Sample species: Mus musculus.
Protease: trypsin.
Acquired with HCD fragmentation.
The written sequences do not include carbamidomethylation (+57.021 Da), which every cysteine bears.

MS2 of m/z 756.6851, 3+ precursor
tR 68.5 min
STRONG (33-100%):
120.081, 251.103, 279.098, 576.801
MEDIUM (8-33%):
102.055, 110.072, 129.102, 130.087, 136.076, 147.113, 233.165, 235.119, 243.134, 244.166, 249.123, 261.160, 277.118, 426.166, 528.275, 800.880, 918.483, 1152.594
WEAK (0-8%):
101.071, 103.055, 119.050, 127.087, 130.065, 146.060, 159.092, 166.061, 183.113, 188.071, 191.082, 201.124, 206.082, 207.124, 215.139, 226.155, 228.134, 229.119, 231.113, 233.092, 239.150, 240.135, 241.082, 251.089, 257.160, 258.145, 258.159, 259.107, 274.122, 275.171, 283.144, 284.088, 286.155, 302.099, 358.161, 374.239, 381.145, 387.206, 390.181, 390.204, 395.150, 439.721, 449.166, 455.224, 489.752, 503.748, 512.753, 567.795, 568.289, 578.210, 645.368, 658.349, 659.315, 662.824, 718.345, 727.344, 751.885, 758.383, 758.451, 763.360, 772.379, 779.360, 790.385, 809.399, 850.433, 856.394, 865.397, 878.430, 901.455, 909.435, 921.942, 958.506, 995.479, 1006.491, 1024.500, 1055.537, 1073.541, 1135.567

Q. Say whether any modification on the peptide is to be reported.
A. None.

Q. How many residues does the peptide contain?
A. Residues: 18.

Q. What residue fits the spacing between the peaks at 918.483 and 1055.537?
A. The separation is 137.054, consistent with histidine (H) at residue mass 137.059.

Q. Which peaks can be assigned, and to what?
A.
mz,ion
147.113,y(1)
275.171,y(2)
374.239,y(3)
645.368,y(5)
758.451,y(6)
918.483,y(7)
1055.537,y(8)
528.275,y(8) 2+
1152.594,y(9)
576.801,y(9) 2+
662.824,y(11) 2+
727.344,y(12) 2+
800.880,y(13) 2+
865.397,y(14) 2+
921.942,y(15) 2+
995.479,y(16) 2+
279.098,b(2)
426.166,b(3)
129.102,y(1)-H2O
130.087,y(1)-NH3
257.160,y(2)-H2O
258.145,y(2)-NH3
901.455,y(7)-NH3
1135.567,y(9)-NH3
567.795,y(9)-H2O 2+
568.289,y(9)-NH3 2+
718.345,y(12)-H2O 2+
856.394,y(14)-H2O 2+
251.103,a(2)
207.124,PH-CO internal
215.139,LE-CO internal
228.134,VQ internal
233.165,FL-CO internal
235.119,PH internal
243.134,LE internal
249.123,EF-CO internal
259.107,EF-H2O internal
261.160,FL internal
274.122,CL internal
277.118,EF internal
284.088,EGD-H2O internal
302.099,EGD internal
390.204,FLE internal
395.150,PHC internal
449.166,FEGD internal
779.360,PHCLRD internal
101.071,imm. Q
102.055,imm. E
110.072,imm. H
120.081,imm. F
136.076,imm. Y

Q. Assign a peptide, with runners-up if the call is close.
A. DYFLEFEGDPHCLRDVQK
Probability: 99%
Next best: n/a

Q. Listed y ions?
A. y1, y2, y3, y5, y6, y7, y8, y9, y11, y12, y13, y14, y15 and y16.

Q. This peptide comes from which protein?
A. Guanine nucleotide-binding protein subunit alpha-13 (Gna13, P27601), residues 307 to 324.

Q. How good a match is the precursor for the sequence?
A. Calc. m/z 756.6845, error +0.8 ppm.